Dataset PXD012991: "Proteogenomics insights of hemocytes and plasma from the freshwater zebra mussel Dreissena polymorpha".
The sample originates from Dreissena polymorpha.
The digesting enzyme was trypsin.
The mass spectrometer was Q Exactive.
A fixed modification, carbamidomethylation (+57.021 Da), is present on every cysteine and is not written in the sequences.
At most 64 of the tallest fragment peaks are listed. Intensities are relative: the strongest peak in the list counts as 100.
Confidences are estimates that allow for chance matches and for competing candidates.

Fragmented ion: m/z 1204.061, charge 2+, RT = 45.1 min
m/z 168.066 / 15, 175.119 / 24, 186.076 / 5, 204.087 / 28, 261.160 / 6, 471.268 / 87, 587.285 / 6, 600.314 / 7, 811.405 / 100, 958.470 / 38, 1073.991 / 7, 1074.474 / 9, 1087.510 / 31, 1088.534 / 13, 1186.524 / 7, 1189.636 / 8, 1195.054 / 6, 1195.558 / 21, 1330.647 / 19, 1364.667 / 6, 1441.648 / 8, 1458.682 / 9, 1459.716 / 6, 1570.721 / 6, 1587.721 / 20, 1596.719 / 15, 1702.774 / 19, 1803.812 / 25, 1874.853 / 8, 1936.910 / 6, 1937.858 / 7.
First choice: IFGNTATDEQKDEFPNEPAQR (prob. 0.99)
PTMs: none
Calculated mass: 2406.1088 Da
Share of listed intensity explained: 81%
From protein: Formin-binding protein 1-like (DPMN_154553, A0A9D4FR11)
Location: 334-354
Stretches of unproven order: I1-F2, G3-T5, K11-D12, P15-N16, P18-Q20
Assigned peaks:
m/z 168.066 / 15 unknown, 175.119 / 24 y1, 186.076 / 5 unknown, 204.087 / 28 unknown, 261.160 / 6 b2, 471.268 / 87 y4, 587.285 / 6 b6-NH3, 600.314 / 7 y5, 811.405 / 100 y7, 958.470 / 38 y8, 1073.991 / 7 y19^2, 1074.474 / 9 unknown, 1087.510 / 31 y9, 1088.534 / 13 unknown, 1186.524 / 7 unknown, 1189.636 / 8 unknown, 1195.054 / 6 prec-H2O^2, 1195.558 / 21 prec-NH3^2, 1330.647 / 19 y11, 1364.667 / 6 unknown, 1441.648 / 8 y12-NH3, 1458.682 / 9 y12, 1459.716 / 6 unknown, 1570.721 / 6 y13-NH3, 1587.721 / 20 y13, 1596.719 / 15 b14, 1702.774 / 19 y14, 1803.812 / 25 y15, 1874.853 / 8 y16, 1936.910 / 6 unknown, 1937.858 / 7 unknown.